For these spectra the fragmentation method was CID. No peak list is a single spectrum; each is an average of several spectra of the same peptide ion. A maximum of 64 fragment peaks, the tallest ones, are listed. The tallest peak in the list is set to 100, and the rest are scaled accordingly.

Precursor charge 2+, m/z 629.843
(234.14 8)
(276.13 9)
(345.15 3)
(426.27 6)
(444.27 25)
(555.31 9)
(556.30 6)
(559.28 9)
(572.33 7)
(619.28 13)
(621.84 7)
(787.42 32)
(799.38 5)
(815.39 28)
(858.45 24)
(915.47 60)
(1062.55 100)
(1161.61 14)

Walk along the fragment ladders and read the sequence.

Precursor at m/z 629.843 and 2+, hence neutral mass 1257.671 Da.

Take water plus a proton (19.018) as the start and read the y series from the C-terminus:
y2 234.14: +215.12 = maybe K + S; order not shown
y4 444.27: +210.13 = maybe L/I + P; order not shown
y5 572.33: +128.06 = Q
y7 787.42: +215.09 = maybe N + T, or Q + S; order not shown
y8 858.45: +71.03 = A
y9 915.47: +57.02 = G
y10 1062.55: +147.08 = F
y11 1161.61: +99.06 = V
Step from the final y ion to the whole peptide (MH+): 97.07 = P

The b ladder begins at 1.007 (a proton) and is read from the N-terminus:
b? 559.28: +558.27 = a gap, not read here
b? 815.39: +256.11 = a gap consistent with Q + Q

From b 559.28, y 787.42 and the neutral mass: 87.01 = S
From b 559.28, y 572.33 and the neutral mass: 128.08 = Q

Combined: PVFGASQQ<gap 210.13><gap 215.12>. These steps give only the mass of each gap.

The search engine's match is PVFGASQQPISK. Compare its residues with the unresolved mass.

Gap 210.13 -> PI (210.137)
Gap 215.12 -> SK (215.127)
Whole peptide: calculated 1257.672 Da, measured 1257.671.

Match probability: 99%
Fragment annotation: y2 +SK at 234.14 | y4 +PI at 444.27 | y5 +Q at 572.33 | y7 +SQ at 787.42 | y8 +A at 858.45 | y9 +G at 915.47 | y10 +F at 1062.55 | y11 +V at 1161.61 | b6 at 559.28 | b8 +QQ at 815.39 | y4-H2O at 426.27 | y5-NH3 at 555.31 | internal FGA at 276.13 | y5-NH3+i at 556.30